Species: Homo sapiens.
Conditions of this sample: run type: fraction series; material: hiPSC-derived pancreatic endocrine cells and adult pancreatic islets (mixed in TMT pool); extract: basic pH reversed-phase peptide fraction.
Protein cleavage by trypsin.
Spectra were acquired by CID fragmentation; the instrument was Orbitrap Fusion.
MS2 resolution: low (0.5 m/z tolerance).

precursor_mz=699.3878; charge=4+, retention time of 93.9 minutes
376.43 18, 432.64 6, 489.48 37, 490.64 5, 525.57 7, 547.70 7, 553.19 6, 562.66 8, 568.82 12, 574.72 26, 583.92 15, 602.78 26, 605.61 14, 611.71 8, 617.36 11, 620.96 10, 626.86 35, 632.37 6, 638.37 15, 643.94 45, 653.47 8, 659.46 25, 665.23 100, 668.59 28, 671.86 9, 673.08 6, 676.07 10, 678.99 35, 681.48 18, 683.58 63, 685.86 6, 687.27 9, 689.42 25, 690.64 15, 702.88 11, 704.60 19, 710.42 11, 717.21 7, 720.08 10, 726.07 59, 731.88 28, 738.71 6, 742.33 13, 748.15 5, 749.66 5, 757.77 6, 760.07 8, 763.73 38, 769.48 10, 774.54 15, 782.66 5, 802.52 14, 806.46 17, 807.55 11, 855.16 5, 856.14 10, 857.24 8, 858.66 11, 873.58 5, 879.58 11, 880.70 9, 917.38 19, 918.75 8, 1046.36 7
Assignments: [(376.43, "y1"), (489.48, "y2"), (490.64, "y2 M+1"), (525.57, "b5²⁺"), (626.86, "b12³⁺"), (665.23, "b13³⁺"), (676.07, "b8²⁺"), (689.42, "y4"), (749.66, "b9²⁺"), (802.52, "y5"), (806.46, "b10²⁺"), (873.58, "y13²⁺")]
Match: [TMT6plex]-FK[TMT6plex]EGEVTTM[Oxidation]NHEDLSLLK[TMT6plex] (near certain)
Mods: a TMT 6/10/11-plex tag on the N-terminus, a TMT 6/10/11-plex tag on K2, oxidation on M9 and a TMT 6/10/11-plex tag on K18
Molecular formula: C115[13C]12H207N26[15N]3O38S
Monoisotopic mass: 2793.5191 Da
Matched intensity: 26%
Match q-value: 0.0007
Order not shown by the fragments: F1-E5, V6-T8, H11-E12, S15-L16